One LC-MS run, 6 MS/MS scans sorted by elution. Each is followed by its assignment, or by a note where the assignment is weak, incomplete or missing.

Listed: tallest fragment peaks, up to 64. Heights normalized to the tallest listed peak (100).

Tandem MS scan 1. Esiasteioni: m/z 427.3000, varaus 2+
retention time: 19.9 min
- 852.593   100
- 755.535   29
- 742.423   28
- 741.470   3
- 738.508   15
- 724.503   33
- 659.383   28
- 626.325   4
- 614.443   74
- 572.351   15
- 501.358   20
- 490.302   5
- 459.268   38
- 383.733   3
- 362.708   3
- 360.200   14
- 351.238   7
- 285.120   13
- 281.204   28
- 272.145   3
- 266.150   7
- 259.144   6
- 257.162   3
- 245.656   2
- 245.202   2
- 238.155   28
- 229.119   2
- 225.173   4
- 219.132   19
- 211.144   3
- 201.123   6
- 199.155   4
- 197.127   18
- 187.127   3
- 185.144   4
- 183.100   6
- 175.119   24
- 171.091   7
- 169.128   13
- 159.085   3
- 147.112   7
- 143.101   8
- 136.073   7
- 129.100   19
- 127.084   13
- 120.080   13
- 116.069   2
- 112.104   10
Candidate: none found

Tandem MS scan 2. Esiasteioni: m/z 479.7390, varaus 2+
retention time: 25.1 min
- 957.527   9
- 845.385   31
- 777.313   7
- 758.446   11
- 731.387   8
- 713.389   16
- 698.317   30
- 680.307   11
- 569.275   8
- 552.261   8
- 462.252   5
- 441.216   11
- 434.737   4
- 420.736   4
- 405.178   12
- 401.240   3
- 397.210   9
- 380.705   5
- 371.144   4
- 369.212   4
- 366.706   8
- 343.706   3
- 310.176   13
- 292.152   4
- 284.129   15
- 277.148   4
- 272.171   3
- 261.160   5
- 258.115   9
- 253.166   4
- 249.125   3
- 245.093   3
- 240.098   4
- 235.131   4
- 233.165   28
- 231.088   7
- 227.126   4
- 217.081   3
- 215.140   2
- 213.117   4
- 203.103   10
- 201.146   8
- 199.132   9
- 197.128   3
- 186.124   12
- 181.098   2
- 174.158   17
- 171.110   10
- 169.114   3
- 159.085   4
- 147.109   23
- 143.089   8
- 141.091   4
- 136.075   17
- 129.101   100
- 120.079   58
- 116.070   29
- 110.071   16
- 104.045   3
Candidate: LFEQMYK, probability 90%
Bond coverage: 5 of 6
Residues whose order the peaks leave open: Y6-K7
Peak assignments: [(129.101, "y1-H2O"), (120.079, "immonium F"), (845.385, "y6"), (698.317, "y5"), (233.165, "a2"), (136.075, "immonium Y"), (310.176, "y2"), (405.178, "internal FEQ"), (680.307, "y5-H2O"), (441.216, "y3"), (569.275, "y4"), (261.160, "b2")]

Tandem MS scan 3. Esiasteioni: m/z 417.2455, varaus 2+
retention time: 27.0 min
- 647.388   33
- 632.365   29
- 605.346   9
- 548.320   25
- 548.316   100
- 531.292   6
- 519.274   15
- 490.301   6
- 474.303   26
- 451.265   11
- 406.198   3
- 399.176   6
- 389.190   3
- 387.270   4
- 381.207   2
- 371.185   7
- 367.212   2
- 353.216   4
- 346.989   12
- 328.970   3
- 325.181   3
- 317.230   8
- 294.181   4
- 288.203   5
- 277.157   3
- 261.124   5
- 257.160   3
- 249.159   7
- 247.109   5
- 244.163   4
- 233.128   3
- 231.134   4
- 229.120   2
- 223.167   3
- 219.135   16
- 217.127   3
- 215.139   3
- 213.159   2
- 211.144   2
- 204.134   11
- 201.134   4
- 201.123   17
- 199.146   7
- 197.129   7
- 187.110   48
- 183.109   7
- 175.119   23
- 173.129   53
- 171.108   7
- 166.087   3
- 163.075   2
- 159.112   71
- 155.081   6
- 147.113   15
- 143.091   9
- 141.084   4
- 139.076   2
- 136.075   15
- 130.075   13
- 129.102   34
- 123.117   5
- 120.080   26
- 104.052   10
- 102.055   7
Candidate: SVVPYLR, probability 75%
Peak assignments: [(159.112, "a2"), (187.110, "b2"), (647.388, "y5"), (548.320, "y4"), (175.119, "y1"), (136.075, "immonium Y"), (451.265, "y3"), (531.292, "y4-NH3"), (288.203, "y2")]

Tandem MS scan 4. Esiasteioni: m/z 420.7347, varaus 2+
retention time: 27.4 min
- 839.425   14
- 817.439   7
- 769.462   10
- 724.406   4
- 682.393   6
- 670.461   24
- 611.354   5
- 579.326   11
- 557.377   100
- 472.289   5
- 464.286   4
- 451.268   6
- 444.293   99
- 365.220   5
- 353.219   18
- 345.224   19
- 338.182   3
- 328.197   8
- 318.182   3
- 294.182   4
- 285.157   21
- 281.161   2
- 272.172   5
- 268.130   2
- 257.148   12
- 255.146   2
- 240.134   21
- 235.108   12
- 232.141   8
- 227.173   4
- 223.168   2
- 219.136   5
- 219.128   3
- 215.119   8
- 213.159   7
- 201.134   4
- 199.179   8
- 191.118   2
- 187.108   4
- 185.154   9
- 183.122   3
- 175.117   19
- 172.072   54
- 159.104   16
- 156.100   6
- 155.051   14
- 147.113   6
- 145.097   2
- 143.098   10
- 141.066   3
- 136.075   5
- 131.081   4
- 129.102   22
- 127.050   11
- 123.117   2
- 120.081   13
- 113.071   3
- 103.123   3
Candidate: GTAFVAFK, probability 90%
Bond coverage: 6 of 7
Residues whose order the peaks leave open: G1-T2
Peak assignments: [(129.102, "y1-H2O"), (120.081, "immonium F"), (147.113, "y1"), (682.393, "y6"), (365.220, "y3"), (611.354, "y5"), (131.081, "a2"), (464.286, "y4"), (294.182, "y2"), (141.066, "b2-H2O")]
Looks chimeric with: GNIIVLGR/2 at m/z 421.27, with b2 172.072, y2 232.141, b3 285.157, y3 345.224, y4 444.293, y5 557.377, y6 670.461

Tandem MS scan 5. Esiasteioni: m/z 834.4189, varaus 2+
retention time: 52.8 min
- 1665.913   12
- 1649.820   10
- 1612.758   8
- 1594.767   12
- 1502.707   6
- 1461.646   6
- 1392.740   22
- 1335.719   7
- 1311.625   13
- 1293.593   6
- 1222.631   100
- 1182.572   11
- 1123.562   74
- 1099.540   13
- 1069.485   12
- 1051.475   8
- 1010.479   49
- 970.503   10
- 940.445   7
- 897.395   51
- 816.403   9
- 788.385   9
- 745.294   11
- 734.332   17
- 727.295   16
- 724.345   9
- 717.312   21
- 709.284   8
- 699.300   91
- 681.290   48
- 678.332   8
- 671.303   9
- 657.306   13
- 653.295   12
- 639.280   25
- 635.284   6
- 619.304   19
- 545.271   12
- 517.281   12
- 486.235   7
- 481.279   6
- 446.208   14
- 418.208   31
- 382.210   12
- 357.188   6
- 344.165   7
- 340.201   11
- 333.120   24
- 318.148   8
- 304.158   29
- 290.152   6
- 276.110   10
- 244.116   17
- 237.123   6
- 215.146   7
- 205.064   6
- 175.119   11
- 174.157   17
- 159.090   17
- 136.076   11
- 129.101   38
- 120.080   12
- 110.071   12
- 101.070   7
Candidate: GAM[+15.9949]GIVLIYDVTDER, probability 99%
Bond coverage: 10 of 14
Residues whose order the peaks leave open: G1-M3, V11-D13
Peak assignments: [(1222.631, "y10"), (1123.562, "y9"), (897.395, "y7"), (1010.479, "y8"), (418.208, "a5"), (304.158, "y2"), (333.120, "b4"), (1392.740, "y12"), (717.312, "y6-NH3"), (619.304, "y5"), (734.332, "y6"), (446.208, "b5"), (382.210, "b5-CH4SO"), (545.271, "b6"), (517.281, "a6"), (175.119, "y1"), (136.076, "immonium Y"), (318.148, "internal M[+15.9949]GI"), (101.070, "a2"), (1335.719, "y11"), (481.279, "b6-CH4SO"), (205.064, "internal M[+15.9949]G")]

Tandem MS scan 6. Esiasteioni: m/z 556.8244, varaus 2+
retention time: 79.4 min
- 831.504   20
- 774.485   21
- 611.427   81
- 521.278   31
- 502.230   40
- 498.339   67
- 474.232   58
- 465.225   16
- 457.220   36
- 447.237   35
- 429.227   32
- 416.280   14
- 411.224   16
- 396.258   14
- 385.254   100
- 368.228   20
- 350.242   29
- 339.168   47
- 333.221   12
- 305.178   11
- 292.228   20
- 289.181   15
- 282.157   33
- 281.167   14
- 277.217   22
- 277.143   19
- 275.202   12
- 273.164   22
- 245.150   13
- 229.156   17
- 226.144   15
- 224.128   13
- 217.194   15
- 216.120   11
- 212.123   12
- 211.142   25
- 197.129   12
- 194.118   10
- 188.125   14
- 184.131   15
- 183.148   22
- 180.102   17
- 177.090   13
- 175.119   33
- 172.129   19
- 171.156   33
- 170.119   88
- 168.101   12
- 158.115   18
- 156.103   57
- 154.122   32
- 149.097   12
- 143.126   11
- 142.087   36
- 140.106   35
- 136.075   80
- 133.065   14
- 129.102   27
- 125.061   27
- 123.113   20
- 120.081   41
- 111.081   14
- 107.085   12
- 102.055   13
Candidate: [-17.0265]-QGLGYLLPLR, probability 75%
Peak assignments: [(385.254, "y3"), (611.427, "y5"), (136.075, "immonium Y"), (498.339, "y4"), (474.232, "a5"), (339.168, "b4"), (502.230, "b5"), (175.119, "y1"), (774.485, "y6"), (831.504, "y7"), (368.228, "y3-NH3")]

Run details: The proteins had been digested by trypsin.